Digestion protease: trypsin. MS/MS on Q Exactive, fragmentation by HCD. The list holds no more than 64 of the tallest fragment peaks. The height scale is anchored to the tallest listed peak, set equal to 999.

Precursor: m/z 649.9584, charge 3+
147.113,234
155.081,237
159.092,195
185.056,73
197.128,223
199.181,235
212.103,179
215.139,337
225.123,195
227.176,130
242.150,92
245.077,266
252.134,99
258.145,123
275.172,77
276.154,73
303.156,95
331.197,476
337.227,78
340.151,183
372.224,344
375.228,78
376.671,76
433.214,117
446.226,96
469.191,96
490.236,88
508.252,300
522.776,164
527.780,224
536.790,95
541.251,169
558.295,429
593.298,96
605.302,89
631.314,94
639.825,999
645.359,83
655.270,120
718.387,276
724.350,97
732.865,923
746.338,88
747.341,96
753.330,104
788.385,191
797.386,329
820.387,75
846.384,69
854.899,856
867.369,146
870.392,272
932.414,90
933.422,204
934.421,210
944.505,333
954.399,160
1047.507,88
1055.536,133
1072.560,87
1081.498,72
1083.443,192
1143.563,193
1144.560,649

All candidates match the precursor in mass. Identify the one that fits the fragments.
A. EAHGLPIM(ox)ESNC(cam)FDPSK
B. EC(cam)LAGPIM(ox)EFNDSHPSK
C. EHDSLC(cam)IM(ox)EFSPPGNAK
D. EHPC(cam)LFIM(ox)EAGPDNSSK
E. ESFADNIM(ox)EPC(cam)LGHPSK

Answer: A
b and y ions that find a matching peak: 15 for A, 2 for B, 1 for C, 1 for D and 2 for E.

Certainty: 0.99
Interpreted peaks: 147.113: y1, 303.156: b6^2, 331.197: y3, 433.214: b8^2, 446.226: y4, 469.191: y8-17^2, 490.236: b5-18, 508.252: b5, 541.251: b10^2, 593.298: y5, 605.302: b6, 718.387: b7, 753.330: y6, 867.369: y7, 954.399: y8, 1081.498: b10, 1083.443: y9